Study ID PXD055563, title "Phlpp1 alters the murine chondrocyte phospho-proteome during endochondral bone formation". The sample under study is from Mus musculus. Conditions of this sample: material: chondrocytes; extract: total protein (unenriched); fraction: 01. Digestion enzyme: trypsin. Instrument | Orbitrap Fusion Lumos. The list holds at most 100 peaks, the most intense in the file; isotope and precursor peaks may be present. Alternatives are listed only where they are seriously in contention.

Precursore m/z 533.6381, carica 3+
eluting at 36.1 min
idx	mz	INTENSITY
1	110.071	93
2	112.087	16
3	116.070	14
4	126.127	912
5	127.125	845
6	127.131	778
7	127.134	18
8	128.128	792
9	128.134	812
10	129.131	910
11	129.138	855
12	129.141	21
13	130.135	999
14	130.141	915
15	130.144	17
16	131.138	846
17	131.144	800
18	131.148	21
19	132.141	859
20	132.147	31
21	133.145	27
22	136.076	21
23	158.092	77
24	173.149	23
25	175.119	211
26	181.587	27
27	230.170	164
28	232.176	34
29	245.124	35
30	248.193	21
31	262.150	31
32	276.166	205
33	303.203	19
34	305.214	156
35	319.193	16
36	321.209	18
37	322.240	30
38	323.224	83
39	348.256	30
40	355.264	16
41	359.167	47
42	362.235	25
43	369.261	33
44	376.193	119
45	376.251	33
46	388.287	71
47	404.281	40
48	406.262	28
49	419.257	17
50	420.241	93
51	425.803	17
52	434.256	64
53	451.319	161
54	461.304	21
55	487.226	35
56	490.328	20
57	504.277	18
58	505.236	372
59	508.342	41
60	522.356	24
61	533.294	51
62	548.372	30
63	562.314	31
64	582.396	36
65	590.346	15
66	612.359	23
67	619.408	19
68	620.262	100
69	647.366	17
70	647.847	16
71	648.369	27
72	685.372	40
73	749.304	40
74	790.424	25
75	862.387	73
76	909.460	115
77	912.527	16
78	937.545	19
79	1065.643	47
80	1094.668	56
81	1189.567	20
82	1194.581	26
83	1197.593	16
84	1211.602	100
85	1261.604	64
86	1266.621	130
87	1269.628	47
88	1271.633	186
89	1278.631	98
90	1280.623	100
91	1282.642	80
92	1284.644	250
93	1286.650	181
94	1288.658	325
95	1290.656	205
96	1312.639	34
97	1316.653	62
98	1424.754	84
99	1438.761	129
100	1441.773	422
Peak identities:
- imm(R-NH3), 112.087
- tag reporter, 126.127
- tag reporter, 127.125
- tag reporter, 127.131
- tag reporter, 127.134
- tag reporter, 128.128
- tag reporter, 128.134
- tag reporter, 129.131
- tag reporter, 129.138
- tag reporter, 129.141
- tag reporter, 130.135
- tag reporter, 130.141
- tag reporter, 130.144
- tag reporter, 131.138
- tag reporter, 131.144
- tag reporter, 131.148
- tag reporter, 132.141
- tag reporter, 132.147
- tag reporter, 133.145
- y1-NH3, 158.092
- y1, 175.119
- y2-NH3, 245.124
- y2, 262.150
- cleaved tag, 305.214
- y3-NH3, 359.167
- b1++, 369.261
- y3, 376.193
- b2++, 425.803
- y4-H2O, 487.226
- b3++, 490.328
- y4, 505.236
- b5++, 612.359
- y5, 620.262
- y6, 749.304
- y7, 862.387
- b4, 1094.668
Match: (+304.21)-K(+304.21)LEDENSR
Confidence: 99%
Alternatives: n/a
Formula: C55[13C]14H117N15[15N]4O23 | Mass error: +0.2 ppm | Matched intensity: 73% | Backbone bonds with an ion: 7 of 7 | Protein match: TATA element modulatory factor (Tmf1, B9EKI3) | Position in protein: 856-863 | Taxon: Mus musculus | Measured neutral mass: 1597.892 Da